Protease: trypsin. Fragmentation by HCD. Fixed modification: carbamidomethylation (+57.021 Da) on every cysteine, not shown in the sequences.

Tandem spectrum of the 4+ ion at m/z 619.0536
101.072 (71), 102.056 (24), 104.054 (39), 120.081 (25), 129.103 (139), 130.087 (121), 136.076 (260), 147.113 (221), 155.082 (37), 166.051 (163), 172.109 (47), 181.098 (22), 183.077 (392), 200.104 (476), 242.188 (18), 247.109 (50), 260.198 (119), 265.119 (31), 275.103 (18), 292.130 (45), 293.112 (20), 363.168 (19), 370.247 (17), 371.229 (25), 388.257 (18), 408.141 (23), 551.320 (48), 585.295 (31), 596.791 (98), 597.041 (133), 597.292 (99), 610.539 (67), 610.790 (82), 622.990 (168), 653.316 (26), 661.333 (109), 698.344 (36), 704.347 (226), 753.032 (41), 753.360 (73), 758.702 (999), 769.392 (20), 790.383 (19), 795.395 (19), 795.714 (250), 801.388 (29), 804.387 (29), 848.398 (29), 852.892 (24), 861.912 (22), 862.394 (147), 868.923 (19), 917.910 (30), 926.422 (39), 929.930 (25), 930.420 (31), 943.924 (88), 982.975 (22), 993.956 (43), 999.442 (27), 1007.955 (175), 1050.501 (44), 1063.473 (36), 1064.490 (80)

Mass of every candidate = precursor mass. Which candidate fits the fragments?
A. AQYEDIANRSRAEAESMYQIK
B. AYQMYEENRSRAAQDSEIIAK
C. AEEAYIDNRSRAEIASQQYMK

Option A: AQYEDIANRSRAEAESMYQIK. Looking at matched b and y ions, we get 13 for A, 4 for B and 4 for C.

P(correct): 99%
Matched peaks: y19 3+ = 758.70; b2 = 200.10; b2-NH3 = 183.08; immonium Y = 136.08; y18 3+ = 704.35; y1 = 147.11; y16 3+ = 622.99; y1-H2O = 129.10; y1-NH3 = 130.09; y2 = 260.20; y17 3+ = 661.33; immonium Q = 101.07; y4 = 551.32; a2 = 172.11; int(QY) = 292.13; immonium M = 104.05; y15 3+ = 585.30; int(YE-CO) = 265.12; y20 3+ = 801.39; y3-NH3 = 371.23; immonium E = 102.06; int(YED) = 408.14; y17-NH3 2+ = 982.98; y6 = 769.39; int(YE) = 293.11; y15-NH3 2+ = 868.92; b3 = 363.17; y2-H2O = 242.19; int(YE-H2O) = 275.10; y3 = 388.26; y3-H2O = 370.25